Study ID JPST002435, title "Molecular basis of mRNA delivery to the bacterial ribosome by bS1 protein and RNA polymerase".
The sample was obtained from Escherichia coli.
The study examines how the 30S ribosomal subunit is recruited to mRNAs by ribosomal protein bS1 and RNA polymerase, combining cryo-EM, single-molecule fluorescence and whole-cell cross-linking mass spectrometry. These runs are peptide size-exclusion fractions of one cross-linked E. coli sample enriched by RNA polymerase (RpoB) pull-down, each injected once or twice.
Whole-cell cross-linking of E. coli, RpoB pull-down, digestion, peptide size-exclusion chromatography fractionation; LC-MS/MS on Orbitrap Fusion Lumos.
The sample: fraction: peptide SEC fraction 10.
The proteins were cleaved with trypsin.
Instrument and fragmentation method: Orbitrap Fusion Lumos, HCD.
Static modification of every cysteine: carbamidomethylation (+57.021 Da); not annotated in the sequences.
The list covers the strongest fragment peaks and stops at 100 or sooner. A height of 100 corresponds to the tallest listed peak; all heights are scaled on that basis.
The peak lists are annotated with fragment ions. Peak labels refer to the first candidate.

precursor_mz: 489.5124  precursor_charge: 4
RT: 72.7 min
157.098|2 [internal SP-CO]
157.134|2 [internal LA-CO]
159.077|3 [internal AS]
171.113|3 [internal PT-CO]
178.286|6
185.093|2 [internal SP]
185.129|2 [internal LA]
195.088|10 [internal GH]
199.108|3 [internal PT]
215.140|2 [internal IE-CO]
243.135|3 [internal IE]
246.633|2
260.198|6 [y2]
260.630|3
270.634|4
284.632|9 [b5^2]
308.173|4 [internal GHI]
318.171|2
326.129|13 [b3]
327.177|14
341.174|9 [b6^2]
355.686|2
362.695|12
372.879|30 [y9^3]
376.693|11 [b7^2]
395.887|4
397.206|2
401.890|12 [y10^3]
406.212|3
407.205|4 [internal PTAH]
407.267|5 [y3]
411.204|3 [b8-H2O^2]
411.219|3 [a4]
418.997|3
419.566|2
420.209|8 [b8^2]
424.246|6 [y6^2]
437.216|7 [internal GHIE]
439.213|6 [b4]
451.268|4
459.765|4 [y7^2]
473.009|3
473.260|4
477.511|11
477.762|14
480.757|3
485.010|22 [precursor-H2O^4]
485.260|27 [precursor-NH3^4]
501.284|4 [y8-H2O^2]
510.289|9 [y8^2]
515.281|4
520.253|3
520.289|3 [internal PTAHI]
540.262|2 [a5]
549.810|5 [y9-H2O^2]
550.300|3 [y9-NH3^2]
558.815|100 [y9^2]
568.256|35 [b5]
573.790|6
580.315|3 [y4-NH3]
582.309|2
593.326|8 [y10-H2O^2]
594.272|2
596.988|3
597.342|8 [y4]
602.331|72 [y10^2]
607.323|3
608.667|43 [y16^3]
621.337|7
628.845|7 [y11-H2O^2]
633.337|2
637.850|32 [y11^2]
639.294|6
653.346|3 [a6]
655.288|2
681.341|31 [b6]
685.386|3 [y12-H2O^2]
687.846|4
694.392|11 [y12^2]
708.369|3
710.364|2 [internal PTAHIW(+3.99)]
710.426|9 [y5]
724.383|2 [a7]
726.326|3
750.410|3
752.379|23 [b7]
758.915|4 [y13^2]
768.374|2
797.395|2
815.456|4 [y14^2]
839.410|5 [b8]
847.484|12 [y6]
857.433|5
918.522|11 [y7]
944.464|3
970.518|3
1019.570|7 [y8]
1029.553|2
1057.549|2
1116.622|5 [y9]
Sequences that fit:
- MGHIELASPTAHIW(+3.99)FLK (prob. 0.90)
Chemical formula: C91H139N23O23S; Monoisotopic mass: 1954.0135 Da; Explained intensity: 80%; Backbone bonds with an ion: 14 of 16; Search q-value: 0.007; Organism: Escherichia coli; Neutral mass: 1954.020 Da